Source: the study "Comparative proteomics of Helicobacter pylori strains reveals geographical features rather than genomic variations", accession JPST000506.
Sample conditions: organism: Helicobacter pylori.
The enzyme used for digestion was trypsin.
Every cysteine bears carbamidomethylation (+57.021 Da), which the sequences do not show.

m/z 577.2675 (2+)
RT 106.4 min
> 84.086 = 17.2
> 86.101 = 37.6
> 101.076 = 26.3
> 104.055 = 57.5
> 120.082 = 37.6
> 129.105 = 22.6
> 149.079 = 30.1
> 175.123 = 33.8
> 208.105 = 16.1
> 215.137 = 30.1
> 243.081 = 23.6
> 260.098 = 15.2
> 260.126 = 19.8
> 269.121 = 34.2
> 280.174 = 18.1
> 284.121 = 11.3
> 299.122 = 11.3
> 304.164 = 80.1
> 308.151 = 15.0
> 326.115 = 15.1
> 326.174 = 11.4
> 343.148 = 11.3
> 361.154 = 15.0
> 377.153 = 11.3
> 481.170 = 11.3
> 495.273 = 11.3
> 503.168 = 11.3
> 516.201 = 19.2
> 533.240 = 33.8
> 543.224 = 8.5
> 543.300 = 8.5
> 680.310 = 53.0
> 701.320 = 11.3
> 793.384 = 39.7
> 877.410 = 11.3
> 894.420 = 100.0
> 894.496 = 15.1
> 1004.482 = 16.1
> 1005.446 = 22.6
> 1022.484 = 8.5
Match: MQTLFNDER
Confidence: 0.99
Modifications: none | Molecular formula: C48H76N14O17S | Theoretical neutral mass: 1152.5234 Da | Mass error: -2.5 ppm | Intensity explained: 57% | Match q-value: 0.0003 | From protein: Type II restriction endonuclease subunit R (EGW01_07495, A0A2A6SGT0) | Location: 1-9 | Taxon: Helicobacter pylori
Peak labels: 104.055 immonium M; 120.082 immonium F; 215.137 internal TL; 243.081 b2-NH3; 304.164 y2; 343.148 b3-H2O; 361.154 b3; 516.201 y4-NH3; 533.240 y4; 680.310 y5; 793.384 y6; 877.410 y7-NH3; 894.420 y7; 1004.482 y8-H2O; 1005.446 y8-NH3; 1022.484 y8